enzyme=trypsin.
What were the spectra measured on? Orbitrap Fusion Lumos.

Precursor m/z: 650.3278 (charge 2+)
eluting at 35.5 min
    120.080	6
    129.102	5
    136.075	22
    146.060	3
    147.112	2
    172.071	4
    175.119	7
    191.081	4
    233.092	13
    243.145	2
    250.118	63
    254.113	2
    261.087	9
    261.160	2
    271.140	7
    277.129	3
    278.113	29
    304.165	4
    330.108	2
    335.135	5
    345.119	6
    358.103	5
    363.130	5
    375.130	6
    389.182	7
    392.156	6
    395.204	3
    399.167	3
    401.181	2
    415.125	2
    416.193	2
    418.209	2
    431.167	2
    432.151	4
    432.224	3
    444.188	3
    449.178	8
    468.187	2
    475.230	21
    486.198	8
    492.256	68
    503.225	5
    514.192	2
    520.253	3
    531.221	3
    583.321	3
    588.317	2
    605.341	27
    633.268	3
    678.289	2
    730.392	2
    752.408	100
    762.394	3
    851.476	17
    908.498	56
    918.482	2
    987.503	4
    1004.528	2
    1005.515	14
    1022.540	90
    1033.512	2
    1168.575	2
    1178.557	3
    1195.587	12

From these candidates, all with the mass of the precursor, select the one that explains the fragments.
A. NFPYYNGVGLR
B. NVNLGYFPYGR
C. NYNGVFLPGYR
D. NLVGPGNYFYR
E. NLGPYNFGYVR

NYNGVFLPGYR, choice C. How many b and y ions match? 1 for A, 3 for B, 11 for C, 1 for D and 1 for E.

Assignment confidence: 99%
Labelled peaks: 120.080 is Imm-F, 136.075 is Imm-Y, 172.071 is internal NG, 175.119 is y1+, 250.118 is a2+, 261.087 is b2-NH3+, 261.160 is internal FL, 271.140 is internal NGV, 278.113 is b2+, 304.165 is internal GVF, 335.135 is internal YNG, 375.130 is b3-NH3+, 392.156 is b3+, 395.204 is y3+, 418.209 is internal NGVF, 431.167 is b4-H2O+, 432.151 is b4-NH3+, 449.178 is b4+, 475.230 is y4-NH3+, 492.256 is y4+, 531.221 is b5-NH3+, 588.317 is y5-NH3+, 605.341 is y5+, 678.289 is b6-NH3+, 752.408 is y6+, 851.476 is y7+, 908.498 is y8+, 1005.515 is y9-NH3+, 1022.540 is y9+, 1168.575 is y10-NH3+